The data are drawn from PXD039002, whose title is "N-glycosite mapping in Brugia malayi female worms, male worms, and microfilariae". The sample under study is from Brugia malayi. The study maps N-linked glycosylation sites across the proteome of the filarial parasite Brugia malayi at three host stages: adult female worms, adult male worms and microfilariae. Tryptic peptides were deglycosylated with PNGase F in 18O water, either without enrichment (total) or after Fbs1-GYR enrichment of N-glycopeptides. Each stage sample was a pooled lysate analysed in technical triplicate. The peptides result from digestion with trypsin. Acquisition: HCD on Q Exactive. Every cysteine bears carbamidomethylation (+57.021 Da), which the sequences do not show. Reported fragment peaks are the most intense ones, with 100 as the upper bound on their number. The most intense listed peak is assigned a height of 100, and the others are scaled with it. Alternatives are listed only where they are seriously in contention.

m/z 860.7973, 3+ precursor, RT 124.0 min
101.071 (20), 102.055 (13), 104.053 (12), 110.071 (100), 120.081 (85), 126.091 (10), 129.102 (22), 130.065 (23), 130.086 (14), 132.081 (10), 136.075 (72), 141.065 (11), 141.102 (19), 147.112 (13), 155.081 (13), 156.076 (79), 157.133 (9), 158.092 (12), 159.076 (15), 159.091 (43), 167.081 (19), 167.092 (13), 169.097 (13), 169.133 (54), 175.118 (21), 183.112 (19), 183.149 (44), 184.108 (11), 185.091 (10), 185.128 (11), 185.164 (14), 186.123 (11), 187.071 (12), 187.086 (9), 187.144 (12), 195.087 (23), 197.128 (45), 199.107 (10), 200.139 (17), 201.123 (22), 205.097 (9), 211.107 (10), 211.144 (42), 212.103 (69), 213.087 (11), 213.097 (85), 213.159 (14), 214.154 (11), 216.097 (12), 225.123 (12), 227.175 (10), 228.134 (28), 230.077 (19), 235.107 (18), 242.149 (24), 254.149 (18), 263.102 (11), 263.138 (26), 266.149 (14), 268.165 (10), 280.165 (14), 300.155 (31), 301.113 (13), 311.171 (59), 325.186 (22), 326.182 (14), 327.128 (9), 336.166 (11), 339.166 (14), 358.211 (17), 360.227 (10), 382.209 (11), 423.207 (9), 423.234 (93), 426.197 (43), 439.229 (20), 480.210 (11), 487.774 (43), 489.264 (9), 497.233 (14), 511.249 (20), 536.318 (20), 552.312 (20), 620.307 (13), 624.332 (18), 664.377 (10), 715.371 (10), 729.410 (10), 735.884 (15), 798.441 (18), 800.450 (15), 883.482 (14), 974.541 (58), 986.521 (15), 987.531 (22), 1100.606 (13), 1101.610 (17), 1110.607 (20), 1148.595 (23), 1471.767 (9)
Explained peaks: 156.076 [y1]; 213.097 [y2]; 326.182 [y3]; 423.234 [y4]; 536.318 [y5]; 664.377 [y6]; 974.541 [y9]; 487.774 [y9++]; 735.884 [y14++]; 187.071 [b2]; 300.155 [b3]; 883.482 [b9]; 1110.607 [b11]; 195.087 [y2-H2O]; 511.249 [b6-H2O]; 624.332 [b7-H2O]; 159.076 [a2]; 242.149 [internal IAG]; 268.165 [internal PIG]; 301.113 [internal NDA]; 311.171 [internal PVN]; 325.186 [internal NLP]; 382.209 [internal APNV]; 426.197 [internal PVND]; 439.229 [internal PNVQ]; 497.233 [internal PVNDA]; 552.312 [internal PNVQL]; 101.071 [Q immonium]; 110.071 [H immonium]
Best match: ADIAGTLQINLPVNDAPNVQLPIGH
Probability correct: 0.90
Lower-ranked matches: none
Mods: none
Elemental formula: C114H186N32O36
Calculated monoisotopic mass: 2579.3708 Da
Matched intensity: 41%
Bond coverage: 11 of 24
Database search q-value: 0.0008
Source protein: Transketolase (bma-tkt-1, A0A0K0IYT1)
Protein's organism: Brugia malayi
Measured neutral mass: 2579.370 Da
Order taken from the database: A1-D2, A4-I9, N10-L11, P12-A16, P17-V19